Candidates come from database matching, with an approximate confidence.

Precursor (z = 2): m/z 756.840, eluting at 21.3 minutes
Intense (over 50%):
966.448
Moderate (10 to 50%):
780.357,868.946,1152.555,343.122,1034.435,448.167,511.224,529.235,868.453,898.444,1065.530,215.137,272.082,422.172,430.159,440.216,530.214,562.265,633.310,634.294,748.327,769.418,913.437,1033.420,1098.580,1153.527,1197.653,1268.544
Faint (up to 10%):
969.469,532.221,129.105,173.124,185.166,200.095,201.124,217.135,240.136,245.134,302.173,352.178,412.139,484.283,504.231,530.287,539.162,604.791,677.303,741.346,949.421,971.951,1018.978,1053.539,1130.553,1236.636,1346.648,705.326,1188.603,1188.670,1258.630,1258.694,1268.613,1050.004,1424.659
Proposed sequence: DSSASVWFASNGER (confidence 90%)
Mods: none | Formula: C64H93N19O24 | Monoisotopic mass: 1511.6641 Da | Intensity explained: 39% | Bonds covered: 6 of 13 | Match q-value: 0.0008 | Residues whose order the peaks leave open: D1-A4, S10-R14
Fragment annotation: 343.122 b4-H2O, 430.159 b5-H2O, 448.167 b5, 529.235 b6-H2O, 562.265 y5, 633.310 y6, 748.327 p-NH3²⁺, 780.357 y7, 949.421 y8-NH3, 966.448 y8, 1065.530 y9, 1152.555 y10

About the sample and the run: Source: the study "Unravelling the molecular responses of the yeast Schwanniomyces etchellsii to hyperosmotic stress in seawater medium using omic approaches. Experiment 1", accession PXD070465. Sample conditions: organism: Schwanniomyces etchellsii; strain: CECT 11406; material: yeast cells. Proteolysis: trypsin. Note that the instrument was TripleTOF 6600+.